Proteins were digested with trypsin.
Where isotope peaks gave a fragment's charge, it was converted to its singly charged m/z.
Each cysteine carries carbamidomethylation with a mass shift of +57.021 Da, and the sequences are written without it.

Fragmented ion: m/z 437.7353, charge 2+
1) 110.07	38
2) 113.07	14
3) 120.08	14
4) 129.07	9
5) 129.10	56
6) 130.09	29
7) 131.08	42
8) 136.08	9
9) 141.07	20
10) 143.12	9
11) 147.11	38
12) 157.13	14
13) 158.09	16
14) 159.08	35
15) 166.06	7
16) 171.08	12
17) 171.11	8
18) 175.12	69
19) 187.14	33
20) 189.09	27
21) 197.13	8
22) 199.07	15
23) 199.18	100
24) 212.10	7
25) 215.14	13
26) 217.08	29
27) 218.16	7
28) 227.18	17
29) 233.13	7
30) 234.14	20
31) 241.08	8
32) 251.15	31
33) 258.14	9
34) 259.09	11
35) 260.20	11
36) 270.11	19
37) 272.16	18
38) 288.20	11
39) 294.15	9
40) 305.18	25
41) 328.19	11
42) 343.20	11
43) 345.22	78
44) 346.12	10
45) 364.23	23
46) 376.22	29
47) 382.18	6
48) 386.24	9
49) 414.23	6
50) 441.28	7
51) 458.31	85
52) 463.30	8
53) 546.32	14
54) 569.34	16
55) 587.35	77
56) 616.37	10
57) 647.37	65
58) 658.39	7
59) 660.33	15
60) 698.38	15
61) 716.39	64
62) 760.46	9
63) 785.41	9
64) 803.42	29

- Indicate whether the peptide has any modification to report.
  No, none to report.

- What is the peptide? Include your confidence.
  1) ASEELGLR (prob. 99%)

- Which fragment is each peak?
  y4 (458.31), y3 (345.22), y5 (587.35), y1 (175.12), y6 (716.39), a2 (131.08), b2 (159.08), y7 (803.42), internal SE (217.08), internal SE-CO (189.09), b2-H2O (141.07), b3-H2O (270.11), y5-H2O (569.34), y1-NH3 (158.09), y6-H2O (698.38), internal SE-H2O (199.07), y3-NH3 (328.19), y2 (288.20), internal EE (259.09), internal SEE (346.12), internal LG-CO (143.12), y7-H2O (785.41), internal EE-H2O (241.08), internal LG (171.11), y4-NH3 (441.28)

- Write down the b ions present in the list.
  b2.

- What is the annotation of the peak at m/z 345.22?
  The peak at m/z 345.22 belongs to y3, i.e. the last 3 residues (GLR), charge 1+.

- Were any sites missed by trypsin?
  It has none.